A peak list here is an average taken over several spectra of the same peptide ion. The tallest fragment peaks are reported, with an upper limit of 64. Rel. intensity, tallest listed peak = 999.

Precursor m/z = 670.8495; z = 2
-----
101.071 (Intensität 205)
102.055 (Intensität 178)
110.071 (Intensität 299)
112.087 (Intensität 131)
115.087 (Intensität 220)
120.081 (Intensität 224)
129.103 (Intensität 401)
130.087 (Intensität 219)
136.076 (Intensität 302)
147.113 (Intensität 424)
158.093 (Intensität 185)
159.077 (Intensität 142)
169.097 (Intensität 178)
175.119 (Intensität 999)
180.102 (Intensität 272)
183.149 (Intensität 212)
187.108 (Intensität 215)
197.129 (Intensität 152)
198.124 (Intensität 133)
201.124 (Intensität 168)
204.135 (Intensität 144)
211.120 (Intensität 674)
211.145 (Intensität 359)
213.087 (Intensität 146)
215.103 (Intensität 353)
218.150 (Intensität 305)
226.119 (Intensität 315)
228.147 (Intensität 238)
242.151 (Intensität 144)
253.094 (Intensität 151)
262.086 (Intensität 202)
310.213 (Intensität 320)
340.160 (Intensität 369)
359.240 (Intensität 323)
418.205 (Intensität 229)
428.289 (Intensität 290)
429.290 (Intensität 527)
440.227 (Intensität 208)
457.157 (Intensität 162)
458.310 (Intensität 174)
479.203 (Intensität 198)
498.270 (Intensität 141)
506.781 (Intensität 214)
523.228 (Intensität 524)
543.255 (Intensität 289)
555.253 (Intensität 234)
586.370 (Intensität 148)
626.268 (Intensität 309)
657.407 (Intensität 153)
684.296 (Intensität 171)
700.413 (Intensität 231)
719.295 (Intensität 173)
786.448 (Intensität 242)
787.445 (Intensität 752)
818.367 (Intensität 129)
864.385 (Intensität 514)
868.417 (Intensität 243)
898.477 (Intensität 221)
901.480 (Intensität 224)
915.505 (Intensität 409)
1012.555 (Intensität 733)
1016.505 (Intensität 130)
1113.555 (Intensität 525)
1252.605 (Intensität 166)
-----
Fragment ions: 101.071 = Q immonium, 102.055 = E immonium, 112.087 = R-NH3 immonium, 158.093 = y1-NH3, 175.119 = y1, 211.120 = b2-NH3, 228.147 = b2, 242.151 = int(AVA), 440.227 = b4, 457.157 = int(PDDE), 555.253 = b5, 657.407 = y6, 684.296 = b6, 786.448 = y7, 868.417 = b8, 901.480 = y8, 1016.505 = y9, 1113.555 = y10
Candidates, best first:
* ARPDDELAVAQR (prob. 98%)
Modifications: none; Intensity explained: 28%; From protein: Oxygen-independent coproporphyrinogen III oxidase (hemN, P32131); Organism: Escherichia coli; Stretches of unproven order: A1-R2, L7-A8, V9-Q11
Probably co-isolated: VDNPQSNQVALR, charge 2, m/z 670.85; its peaks: 215.103 = b2, 359.240 = y3, 458.310 = y4, 586.370 = y5, 700.413 = y6, 787.445 = y7, 915.505 = y8, 1012.555 = y9

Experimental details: Sample origin: Escherichia coli. Fragmentation mode: HCD.